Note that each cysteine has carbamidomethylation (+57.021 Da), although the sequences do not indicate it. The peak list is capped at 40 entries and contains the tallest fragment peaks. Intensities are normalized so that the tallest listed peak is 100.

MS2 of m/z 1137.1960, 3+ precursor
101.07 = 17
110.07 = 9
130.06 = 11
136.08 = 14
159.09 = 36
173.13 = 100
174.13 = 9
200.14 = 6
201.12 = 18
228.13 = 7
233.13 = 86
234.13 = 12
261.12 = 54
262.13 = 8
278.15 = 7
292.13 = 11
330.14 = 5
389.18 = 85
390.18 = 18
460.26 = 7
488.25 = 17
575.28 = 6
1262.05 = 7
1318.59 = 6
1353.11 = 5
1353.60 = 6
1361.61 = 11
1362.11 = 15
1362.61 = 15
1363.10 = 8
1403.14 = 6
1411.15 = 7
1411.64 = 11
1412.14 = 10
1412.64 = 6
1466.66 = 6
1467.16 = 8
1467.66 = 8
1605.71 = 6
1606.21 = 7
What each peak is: no assignments
Best match: none found

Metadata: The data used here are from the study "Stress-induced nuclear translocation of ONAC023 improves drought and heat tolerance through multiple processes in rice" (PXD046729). organism=Oryza sativa. The study asks how the rice NAC transcription factor ONAC023 is moved into the nucleus under drought and heat stress. Anti-FLAG immunoprecipitation followed by mass spectrometry was done on seedlings of a line overexpressing FLAG-tagged ONAC023 and on wild-type seedlings, after drought or heat stress, in two repeats, to find interacting proteins. Seedlings crosslinked with EGS and formaldehyde, proteins extracted and immunoprecipitated with anti-FLAG magnetic beads, eluted, briefly run on SDS-PAGE, in-gel trypsin digestion; LC-MS/MS on Orbitrap Velos Pro. Experimental condition: strain: Zhonghua 11 (japonica); material: seedlings; extract: anti-FLAG immunoprecipitation, in-gel trypsin digest. Acquired on LTQ Orbitrap Velos. Low-resolution MS/MS; allow 0.5 m/z on fragment masses.